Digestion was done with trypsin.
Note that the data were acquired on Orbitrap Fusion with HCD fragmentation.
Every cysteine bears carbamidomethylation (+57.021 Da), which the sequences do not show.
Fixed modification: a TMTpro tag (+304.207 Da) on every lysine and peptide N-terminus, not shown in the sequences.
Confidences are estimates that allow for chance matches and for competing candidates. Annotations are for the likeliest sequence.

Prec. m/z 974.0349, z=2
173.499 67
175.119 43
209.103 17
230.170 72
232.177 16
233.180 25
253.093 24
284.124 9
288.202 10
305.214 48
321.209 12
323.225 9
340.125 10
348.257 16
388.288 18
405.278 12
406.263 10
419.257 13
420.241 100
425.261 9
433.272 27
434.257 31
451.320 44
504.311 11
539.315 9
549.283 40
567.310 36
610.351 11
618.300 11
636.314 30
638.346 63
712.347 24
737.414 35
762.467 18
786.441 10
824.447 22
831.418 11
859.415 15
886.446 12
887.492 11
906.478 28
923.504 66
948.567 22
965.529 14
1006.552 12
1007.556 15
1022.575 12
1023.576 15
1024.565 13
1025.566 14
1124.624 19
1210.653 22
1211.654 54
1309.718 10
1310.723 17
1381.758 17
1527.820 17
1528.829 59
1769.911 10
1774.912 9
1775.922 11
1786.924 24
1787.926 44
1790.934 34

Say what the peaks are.
175.12: y1 +R; 288.20: y2 +L; 425.26: y3 +H; 923.50: y9; 1022.58: y10 +V; 1210.65: y12 +ST; 1309.72: y13 +V; 1527.82: y15 +FA; 420.24: b1 +D; 567.31: b2 +F; 638.35: b3 +A; 737.41: b4 +V; 824.45: b5 +S; 1024.57: b7 +TV; 906.48: y9-NH3; 1006.55: b7-H2O; 539.32: a2; 610.35: a3; 965.53: parent-NH3^2; 305.21: intact tag; 1007.56: b7-H2O isotope; 1023.58: y10 isotope; 1025.57: b7 isotope

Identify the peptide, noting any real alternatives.
* DFAVSTVPVSGASHLR - almost certain